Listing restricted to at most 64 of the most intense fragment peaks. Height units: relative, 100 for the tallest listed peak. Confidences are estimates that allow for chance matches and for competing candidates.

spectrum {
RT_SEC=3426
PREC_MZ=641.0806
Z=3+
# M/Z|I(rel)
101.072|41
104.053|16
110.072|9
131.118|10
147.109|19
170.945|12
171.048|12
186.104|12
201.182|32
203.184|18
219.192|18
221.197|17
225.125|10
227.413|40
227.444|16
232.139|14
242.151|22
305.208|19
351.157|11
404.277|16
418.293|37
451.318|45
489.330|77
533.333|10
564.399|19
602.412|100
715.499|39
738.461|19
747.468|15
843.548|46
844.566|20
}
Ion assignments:
451.318	y1 +K(+304.21)
564.399	y2 +I
738.461	y4 +SS
418.293	b1 +(+304.21)-L
489.330	b2 +A
602.412	b3 +L
715.499	b4 +I
843.548	b5 +Q
101.072	imm Q
305.208	whole tag
Call: (+304.21)-LALIQLQVSSIK(+304.21)
Confidence: 99%
PTMs: an iTRAQ 8-plex tag on the N-terminus and an iTRAQ 8-plex tag on K12 | Chemical formula: C74[13C]14H157N21[15N]2O23 | Calculated mass: 1920.2233 Da | Precursor mass error: -1.7 ppm | Taxon: Capra hircus | Stretches of unproven order: L6-V8

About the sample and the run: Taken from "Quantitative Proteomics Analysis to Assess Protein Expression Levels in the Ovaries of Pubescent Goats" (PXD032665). Sample organism: Capra hircus. Recorded for this sample: strain: Anhui white goat; material: ovary; itraq mix: prepubertal and pubertal ovaries. The protease used was trypsin. The measurements were made on Q Exactive HF.